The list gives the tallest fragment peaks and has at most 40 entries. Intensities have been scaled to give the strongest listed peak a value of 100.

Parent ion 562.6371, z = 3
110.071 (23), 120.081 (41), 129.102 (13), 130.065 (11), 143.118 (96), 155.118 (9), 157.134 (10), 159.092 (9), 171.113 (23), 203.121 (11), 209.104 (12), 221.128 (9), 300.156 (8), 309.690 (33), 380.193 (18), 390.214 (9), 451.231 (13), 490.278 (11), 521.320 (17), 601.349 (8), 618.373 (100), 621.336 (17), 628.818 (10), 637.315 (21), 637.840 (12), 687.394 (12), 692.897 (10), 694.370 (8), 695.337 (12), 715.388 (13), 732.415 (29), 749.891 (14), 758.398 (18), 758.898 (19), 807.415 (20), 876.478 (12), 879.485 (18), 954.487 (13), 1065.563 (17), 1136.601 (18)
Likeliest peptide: GIELHAWFNPFRAK
Probability correct: 99%
Modified residues: none
Calculated mass: 1684.8838 Da
Error: +3.4 ppm
Share of listed intensity explained: 80%
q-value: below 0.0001
Precursor neutral mass: 1684.889 Da
Labelled peaks:
110.071 (23) "immonium H", 120.081 (41) "immonium F", 129.102 (13) "y1-H2O+", 130.065 (11) "?", 143.118 (96) "a2+", 155.118 (9) "?", 157.134 (10) "?", 159.092 (9) "immonium W", 171.113 (23) "b2+", 203.121 (11) "?", 209.104 (12) "internal-HA", 221.128 (9) "?", 300.156 (8) "b3+", 309.690 (33) "y5++", 380.193 (18) "internal-ELH", 390.214 (9) "?", 451.231 (13) "internal-ELHA", 490.278 (11) "?", 521.320 (17) "y4+", 601.349 (8) "y5-NH3+", 618.373 (100) "y5+", 621.336 (17) "b6+", 628.818 (10) "y10-NH3++", 637.315 (21) "?", 637.840 (12) "?", 687.394 (12) "?", 692.897 (10) "?", 694.370 (8) "?", 695.337 (12) "?", 715.388 (13) "y6-NH3+", 732.415 (29) "y6+", 749.891 (14) "y12-NH3++", 758.398 (18) "y12++", 758.898 (19) "y12++ 13C", 807.415 (20) "b7+", 876.478 (12) "?", 879.485 (18) "y7+", 954.487 (13) "b8+", 1065.563 (17) "y8+", 1136.601 (18) "y9+"

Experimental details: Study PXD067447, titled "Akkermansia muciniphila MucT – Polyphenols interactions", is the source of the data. Organism(s): Akkermansia muciniphila ATCC BAA-835. Sample details: strain: MucT (ATCC BAA-835); material: cells; medium: basal medium; treatment: vehicle control; time: 21 h. The digest was prepared with trypsin. MS instrument: Orbitrap Exploris 480 | fragmentation: HCD.